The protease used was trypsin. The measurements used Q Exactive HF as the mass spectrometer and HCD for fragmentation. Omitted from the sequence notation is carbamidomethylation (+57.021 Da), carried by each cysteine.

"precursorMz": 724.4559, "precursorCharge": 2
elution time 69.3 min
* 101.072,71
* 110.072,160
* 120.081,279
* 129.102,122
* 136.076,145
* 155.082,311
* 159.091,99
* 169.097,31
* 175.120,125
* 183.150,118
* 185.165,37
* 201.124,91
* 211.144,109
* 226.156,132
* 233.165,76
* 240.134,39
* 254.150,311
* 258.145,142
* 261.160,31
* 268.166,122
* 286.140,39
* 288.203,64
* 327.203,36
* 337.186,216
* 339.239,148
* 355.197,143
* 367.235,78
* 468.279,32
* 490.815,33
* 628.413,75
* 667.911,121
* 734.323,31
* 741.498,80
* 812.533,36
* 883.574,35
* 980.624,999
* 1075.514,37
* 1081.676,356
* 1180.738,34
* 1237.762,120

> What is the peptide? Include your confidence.
* IPGVTPAAIINLLR (confidence 99%)

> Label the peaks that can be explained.
internal PG (155.082) | internal PA (169.097) | y1 (175.120) | a2 (183.150) | internal VT (201.124) | b2 (211.144) | internal PAA (240.134) | internal PGV (254.150) | internal GVT (258.145) | b3 (268.166) | y2 (288.203) | a4 (339.239) | internal PGVT (355.197) | b4 (367.235) | b5 (468.279) | y9++ (490.815) | y5 (628.413) | y13++ (667.911) | y6 (741.498) | y7 (812.533) | y8 (883.574) | y9 (980.624) | y10 (1081.676) | y11 (1180.738) | y12 (1237.762)

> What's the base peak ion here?
m/z: 980.624 | Ion: y9 | Description: the last 9 residues (PAAIINLLR), charge 1+

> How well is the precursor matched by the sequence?
Theoretical m/z 724.4534; mass error +3.5 ppm.